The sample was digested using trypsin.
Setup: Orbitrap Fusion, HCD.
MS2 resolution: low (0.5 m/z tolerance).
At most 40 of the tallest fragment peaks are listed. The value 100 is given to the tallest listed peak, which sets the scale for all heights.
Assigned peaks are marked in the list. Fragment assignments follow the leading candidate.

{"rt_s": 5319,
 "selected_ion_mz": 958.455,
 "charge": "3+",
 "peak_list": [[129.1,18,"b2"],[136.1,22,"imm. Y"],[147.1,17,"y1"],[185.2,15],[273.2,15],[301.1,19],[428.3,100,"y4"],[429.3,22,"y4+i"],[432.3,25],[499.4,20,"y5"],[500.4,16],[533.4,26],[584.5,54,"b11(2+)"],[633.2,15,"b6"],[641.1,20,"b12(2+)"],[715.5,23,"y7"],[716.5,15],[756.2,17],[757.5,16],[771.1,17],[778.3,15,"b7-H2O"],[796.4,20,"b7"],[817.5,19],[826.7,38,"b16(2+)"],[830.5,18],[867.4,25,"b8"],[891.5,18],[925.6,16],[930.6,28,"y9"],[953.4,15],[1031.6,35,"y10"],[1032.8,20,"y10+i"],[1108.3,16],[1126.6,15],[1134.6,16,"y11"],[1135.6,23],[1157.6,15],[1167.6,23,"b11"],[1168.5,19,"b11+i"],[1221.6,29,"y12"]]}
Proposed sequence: GANFDKYAGQDIVSN[+0.9840]ASCTTNCLAPLAK (0.40) / GANFDKYAGQ[+0.9840]DIVSNASCTTNCLAPLAK (0.25) / GANFDKYAGQDIVSNASCTTN[+0.9840]CLAPLAK (0.05)
Localization is not certain.